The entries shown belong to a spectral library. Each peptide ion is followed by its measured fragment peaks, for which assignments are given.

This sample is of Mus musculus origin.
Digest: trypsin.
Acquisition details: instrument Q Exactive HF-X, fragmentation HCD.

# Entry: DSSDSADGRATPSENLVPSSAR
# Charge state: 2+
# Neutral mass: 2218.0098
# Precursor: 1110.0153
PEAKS
157.109 (1) "y_1-H2O"
158.091 (1) "y_1-NH3"
171.112 (1)
175.119 (13) "y_1"
215.383 (2)
215.409 (3)
240.098 (2)
246.155 (2) "y_2"
257.124 (3)
258.107 (1)
300.336 (1)
333.187 (1) "y_3"
343.161 (1) "internal PSSA"
347.228 (1)
368.157 (2)
385.184 (1)
457.240 (2)
500.246 (13) "y_5-NH3"
513.239 (1)
517.272 (21) "y_5"
545.184 (1) "b_6-H2O"
603.347 (1)
616.335 (5) "y_6"
624.273 (2)
632.293 (1)
749.384 (2)
771.404 (100) "y_15^2"
772.247 (2)
828.906 (2) "y_16^2"
843.465 (10) "y_8"
891.341 (4) "b_9"
898.946 (2) "y_18-H2O^2"
907.951 (59) "y_18^2"
965.963 (2)
982.120 (2)
1052.498 (64) "y_21^2"
1087.991 (13)
1101.506 (49) "precursor-NH3^2"
1257.656 (4) "y_12"
1258.637 (2)
1328.669 (5) "y_13"
1376.561 (6) "b_14"
1490.587 (1) "b_15"
1588.729 (1)
1603.655 (3) "b_16"
1616.754 (1)
1674.727 (2)
1685.712 (2) "b_17-NH3"
1702.739 (12) "b_17"
1704.735 (3)
2017.917 (1)
2044.864 (3)
2046.913 (1)
2062.905 (1)
Confidence in the match: almost certain

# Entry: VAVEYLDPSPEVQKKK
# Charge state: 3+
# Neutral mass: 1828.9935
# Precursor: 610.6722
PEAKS
129.102 (73) "y_1-H2O"
136.076 (50) "imm(Y)"
143.118 (73) "a_2"
147.113 (24) "y_1"
171.113 (100) "b_2"
175.119 (41)
201.123 (32) "internal VE-CO"
215.139 (20)
229.118 (49) "internal VE"
249.160 (23)
283.185 (22)
293.113 (21) "internal EY"
300.156 (16) "internal AVE"
334.139 (10)
355.070 (34)
360.235 (14)
392.181 (48) "internal VEY"
428.767 (31) "y_7^2"
448.227 (8)
461.251 (11)
479.265 (8)
490.281 (8)
520.809 (85) "y_9^2"
564.786 (29)
578.324 (19) "y_10^2"
603.310 (30)
701.343 (19)
716.398 (27) "y_12^2"
735.361 (23)
780.917 (19) "y_13^2"
806.400 (31)
807.393 (23)
830.451 (22) "y_14^2"
850.897 (20)
855.421 (25)
856.537 (39) "y_7"
917.428 (8)
934.464 (11)
943.563 (9) "y_8"
944.582 (6)
980.474 (9)
1006.481 (5)
1031.518 (12)
1040.612 (78) "y_9"
1128.562 (7)
1155.646 (21) "y_10"
1268.717 (7) "y_11"
1431.798 (2) "y_12"
1432.786 (2)
Confidence in the match: almost certain

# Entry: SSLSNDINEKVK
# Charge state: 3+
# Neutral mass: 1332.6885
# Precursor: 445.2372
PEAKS
129.103 (42) "y_1-H2O"
136.076 (29)
147.077 (32) "a_2"
147.113 (24) "y_1"
149.045 (19)
173.129 (24)
201.124 (14)
202.083 (11)
230.078 (20)
244.166 (17)
248.161 (10)
270.146 (11) "b_3-H2O"
317.109 (10) "internal SND"
341.018 (24)
359.029 (100)
374.278 (6) "y_3"
375.234 (6)
418.269 (11)
429.089 (8)
523.782 (12) "y_9^2"
529.301 (9)
546.318 (7)
558.326 (6)
580.305 (5)
602.365 (7)
615.309 (6)
617.362 (16) "y_5"
659.415 (6)
671.284 (16)
676.365 (6)
701.434 (4)
715.356 (4)
730.449 (8) "y_6"
743.354 (3)
778.376 (2)
791.396 (5)
800.324 (5)
802.437 (4)
845.470 (9) "y_7"
942.504 (2) "y_8-NH3"
959.514 (4) "y_8"
995.865 (1)
1029.532 (2) "y_9-NH3"
1046.562 (6) "y_9"
1047.544 (3)
Confidence in the match: almost certain